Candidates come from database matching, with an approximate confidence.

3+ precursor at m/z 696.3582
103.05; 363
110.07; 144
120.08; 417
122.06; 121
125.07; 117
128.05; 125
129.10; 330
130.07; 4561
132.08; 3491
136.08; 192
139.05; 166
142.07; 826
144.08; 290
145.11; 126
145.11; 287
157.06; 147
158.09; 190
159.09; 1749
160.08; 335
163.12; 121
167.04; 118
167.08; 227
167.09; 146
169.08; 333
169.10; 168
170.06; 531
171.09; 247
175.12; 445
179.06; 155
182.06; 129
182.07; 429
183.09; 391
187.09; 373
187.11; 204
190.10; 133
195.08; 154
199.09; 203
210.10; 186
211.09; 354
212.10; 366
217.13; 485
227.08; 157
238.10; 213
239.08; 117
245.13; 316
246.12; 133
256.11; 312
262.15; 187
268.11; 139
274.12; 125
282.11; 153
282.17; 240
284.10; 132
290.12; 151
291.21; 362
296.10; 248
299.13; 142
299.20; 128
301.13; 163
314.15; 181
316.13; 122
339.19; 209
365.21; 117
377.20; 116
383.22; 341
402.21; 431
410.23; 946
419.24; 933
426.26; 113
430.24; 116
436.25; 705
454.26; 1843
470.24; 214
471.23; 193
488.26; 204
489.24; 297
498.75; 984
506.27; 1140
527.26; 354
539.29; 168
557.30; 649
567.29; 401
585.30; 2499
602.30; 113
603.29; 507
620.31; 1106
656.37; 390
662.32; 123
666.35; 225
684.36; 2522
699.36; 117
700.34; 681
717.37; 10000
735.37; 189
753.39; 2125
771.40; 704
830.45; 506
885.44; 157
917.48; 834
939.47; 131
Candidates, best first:
- (itraq4)-HTAMVSWGGVSIPNSPFR [0.99]
Modifications: an iTRAQ 4-plex tag on the N-terminus
Molecular formula: C91[13C]3H143N26[15N]O25S
Calculated monoisotopic mass: 2086.0540 Da
Mass error: -0.6 ppm
Explained intensity: 64%
Backbone bonds with an ion: 13 of 17
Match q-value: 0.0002
Measured neutral mass: 2086.053 Da
Stretches of unproven order: W7-V10, P16-F17
What each peak is: 717.37 [y6], 684.36 [b5], 585.30 [b4], 753.39 [b6-H2O], 454.26 [b3], 159.09 [W immonium], 506.27 [y4], 620.31 [y5], 498.75 [b8-H2O²⁺], 419.24 [y3], 917.48 [y8], 436.25 [b3-H2O], 771.40 [b6], 700.34 [y6-NH3], 557.30 [a4], 603.29 [y5-NH3], 830.45 [y7], 175.12 [y1], 402.21 [y3-NH3], 120.08 [F immonium], 567.29 [b4-H2O], 656.37 [a5], 212.10 [int(PN)], 527.26 [b9-H2O²⁺], 383.22 [b2], 245.13 [y4-NH3²⁺], 256.11 [int(SW-H2O)], 489.24 [y4-NH3], 282.17 [b1], 666.35 [b5-H2O], 470.24 [b7-H2O²⁺], 187.11 [int(VS)], 488.26 [y4-H2O], 158.09 [y1-NH3], 169.10 [int(VS-H2O)], 301.13 [int(WGG)], 110.07 [H immonium], 299.13 [int(PNS)], 246.12 [int(SW-CO)], 939.47 [b7-H2O], 145.11 [intact tag], 274.12 [int(SW)], 365.21 [b2-H2O], 699.36 [y6-H2O], 377.20 [b6-H2O²⁺], 426.26 [a3], 602.30 [y5-H2O]

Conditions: The sample originates from Homo sapiens. Conditions of this sample: material: brain vessel tissue; groups in itraq mix: control and three intracranial aneurysm subgroups (pooled). Peptides were produced with trypsin as the protease. Instrument: LTQ Orbitrap (fragmentation by HCD).